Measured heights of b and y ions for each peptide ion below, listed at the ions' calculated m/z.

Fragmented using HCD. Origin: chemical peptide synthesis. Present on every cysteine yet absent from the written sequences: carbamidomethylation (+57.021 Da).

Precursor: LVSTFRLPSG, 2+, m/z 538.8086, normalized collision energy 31
[
213.160: 250 b2
260.124: 70 y3
300.192: 30 b3
373.208: 10 y4
529.309: 40 y5
676.378: 100 y6
704.409: 30 b6
777.425: 90 y7
817.493: 30 b7
864.457: 1000 y8
963.526: 70 y9
]

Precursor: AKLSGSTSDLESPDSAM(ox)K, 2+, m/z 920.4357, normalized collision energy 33
[
147.113: 100 y1
200.139: 1000 b2
294.148: 330 y2
313.223: 590 b3
365.185: 160 y3
400.255: 120 b4
452.217: 620 y4
664.297: 800 y6
751.329: 730 y7
847.416: 450 b9
880.372: 330 y8
993.456: 340 y9
1089.542: 350 b11
1108.483: 150 y10
1176.574: 390 b12
1195.515: 330 y11
1296.562: 280 y12
1383.594: 110 y13
1440.616: 280 y14
1527.648: 350 y15
]

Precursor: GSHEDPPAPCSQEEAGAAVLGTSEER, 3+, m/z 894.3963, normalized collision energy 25
[
175.119: 30 y1
282.120: 20 b3
304.162: 50 y2
411.162: 30 b4
433.204: 40 y3
520.236: 110 y4
524.711: 20 b10++
526.189: 340 b5
568.227: 10 b11++
621.284: 160 y5
623.242: 50 b6
632.257: 40 b12++
678.305: 1000 y6
696.778: 110 b13++
720.295: 20 b7
761.299: 170 b14++
791.332: 450 b8
791.389: 620 y7
796.818: 300 b15++
825.328: 180 b16++
860.847: 390 b17++
888.385: 100 b9
890.458: 430 y8
896.366: 570 b18++
945.929: 720 y18++
961.495: 420 y9
981.447: 20 y19++
1002.442: 300 b20++
1029.974: 20 y20++
1030.953: 70 b21++
1032.532: 130 y10
1048.415: 50 b10
1078.500: 190 y21++
1081.476: 30 b22++
1089.553: 390 y11
1135.447: 20 b11
1160.591: 190 y12
1263.506: 30 b12
1289.633: 100 y13
1392.548: 20 b13
1418.676: 50 y14
1521.591: 10 b14
1592.628: 20 b15
1633.766: 10 y16
]

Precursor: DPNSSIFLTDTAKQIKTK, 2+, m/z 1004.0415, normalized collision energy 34
[
147.113: 60 y1
213.087: 330 b2
248.160: 280 y2
327.130: 280 b3
376.255: 350 y3
414.162: 460 b4
489.340: 220 y4
501.194: 360 b5
614.278: 240 b6
617.398: 230 y5
697.406: 80 y12++
745.493: 250 y6
761.346: 340 b7
816.530: 130 y7
840.980: 140 y15++
874.430: 130 b8
898.002: 60 y16++
917.578: 400 y8
946.528: 380 y17++
1032.605: 390 y9
1133.652: 870 y10
1246.737: 590 y11
1393.805: 1000 y12
1506.889: 260 y13
1593.921: 230 y14
1631.828: 70 b15
]

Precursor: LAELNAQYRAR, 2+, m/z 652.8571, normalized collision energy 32
[
175.119: 420 y1
185.128: 730 b2
246.156: 170 y2
314.171: 710 b3
347.193: 20 y5++
382.712: 90 y6++
402.257: 40 y3
427.255: 80 b4
439.733: 90 y7++
496.275: 1000 y8++
541.298: 50 b5
560.797: 310 y9++
565.320: 80 y4
596.315: 410 y10++
612.335: 60 b6
693.379: 90 y5
740.394: 20 b7
764.416: 130 y6
878.459: 210 y7
991.543: 90 y8
1059.558: 100 b9
1120.586: 60 y9
1130.595: 100 b10
1191.623: 30 y10
]

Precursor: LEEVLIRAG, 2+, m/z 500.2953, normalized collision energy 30
[
147.076: 20 y2
243.134: 640 b2
265.176: 30 y5++
303.178: 190 y3
314.711: 10 y6++
372.177: 250 b3
416.262: 310 y4
471.245: 60 b4
529.346: 520 y5
584.329: 20 b5
628.414: 390 y6
757.457: 1000 y7
853.514: 10 b7
886.499: 230 y8
]

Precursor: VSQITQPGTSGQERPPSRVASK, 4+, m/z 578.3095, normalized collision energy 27
[
187.108: 60 b2
315.166: 110 b3
428.250: 70 b4
466.920: 30 y13+++
500.602: 20 y14+++
529.298: 30 b5
551.960: 870 y16+++
563.820: 10 y10++
594.647: 20 y17+++
627.849: 10 y11++
628.329: 50 y18+++
656.360: 90 y12++
657.357: 60 b6
666.024: 40 y19+++
699.876: 160 y13++
708.710: 20 y20+++
737.721: 20 y21+++
750.400: 100 y14++
778.911: 140 y15++
827.437: 1000 y16++
891.466: 50 y17++
941.990: 70 y18++
998.532: 20 y19++
]

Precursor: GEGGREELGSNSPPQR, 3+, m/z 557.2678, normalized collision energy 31
[
175.119: 60 y1
187.071: 170 b2
200.619: 10 y3++
244.093: 20 b3
249.145: 350 y4++
292.661: 60 y5++
301.114: 10 b4
303.178: 20 y2
349.683: 10 y6++
358.154: 20 b7++
400.230: 330 y3
414.696: 20 b8++
443.207: 30 b9++
457.215: 10 b5
486.723: 40 b10++
497.283: 1000 y4
543.744: 40 b11++
584.315: 410 y5
586.258: 20 b6
587.260: 110 b12++
698.358: 220 y6
713.855: 30 y13++
715.301: 220 b7
742.366: 590 y14++
785.390: 80 y7
828.385: 190 b8
842.411: 130 y8
885.406: 190 b9
972.438: 140 b10
1086.481: 80 b11
1173.513: 60 b12
]

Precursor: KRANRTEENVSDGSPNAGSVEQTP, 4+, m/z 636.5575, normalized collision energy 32
[
116.071: 1000 y1
217.118: 226 y2
467.567: 19 b12+++
493.262: 19 b8++
515.585: 38 b14+++
547.936: 38 b15+++
550.284: 94 b9++
585.951: 57 b16+++
599.818: 113 b10++
609.630: 170 b17+++
628.637: 57 b18+++
643.334: 94 b11++
657.647: 38 b19+++
700.847: 358 b12++
729.358: 283 b13++
772.874: 642 b14++
776.371: 38 b22+++
878.422: 208 b16++
913.941: 76 b17++
942.451: 57 b18++
985.967: 76 b19++
1035.502: 57 b20++
1100.023: 76 b21++
]

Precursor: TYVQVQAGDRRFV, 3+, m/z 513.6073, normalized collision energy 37
[
118.086: 10 y1
265.118: 350 b2
289.182: 170 y4++
364.187: 20 b3
410.725: 30 y7++
421.256: 40 y3
474.754: 170 y8++
524.288: 270 y9++
577.357: 200 y4
588.318: 1000 y10++
637.852: 990 y11++
719.372: 90 b6
948.501: 10 y8
]

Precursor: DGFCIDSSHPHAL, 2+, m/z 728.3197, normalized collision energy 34
[
132.102: 50 y1
173.056: 70 b2
203.139: 40 y2
320.124: 450 b3
340.198: 300 y3
374.690: 10 y7++
432.204: 20 y8++
437.251: 1000 y4
480.155: 180 b4
488.746: 10 y9++
568.761: 120 y10++
574.310: 70 y5
593.239: 20 b5
642.296: 20 y11++
748.374: 230 y7
863.401: 570 y8
976.485: 320 y9
1019.389: 20 b9
1136.515: 200 y10
]

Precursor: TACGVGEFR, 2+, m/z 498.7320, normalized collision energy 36
[
173.092: 250 b2
175.119: 170 y1
322.187: 570 y2
333.123: 30 b3
390.144: 20 b4
412.690: 40 y7++
451.230: 40 y3
508.251: 730 y4
607.320: 280 y5
664.341: 1000 y6
824.372: 880 y7
895.409: 90 y8
]

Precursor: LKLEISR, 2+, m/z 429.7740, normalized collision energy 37
[
175.119: 140 y1
242.186: 70 b2
262.151: 50 y2
355.270: 30 b3
373.232: 70 y6++
375.235: 200 y3
504.278: 340 y4
617.362: 1000 y5
745.457: 90 y6
]

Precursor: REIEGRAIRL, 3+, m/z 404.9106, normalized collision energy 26
[
132.102: 20 y1
286.151: 40 b2
288.203: 20 y2
343.227: 1000 y6++
371.204: 60 b6++
399.235: 540 b3
401.287: 40 y3
406.722: 20 b7++
407.748: 30 y7++
463.264: 40 b8++
464.290: 80 y8++
472.324: 90 y4
528.278: 430 b4
528.812: 60 y9++
585.299: 20 b5
]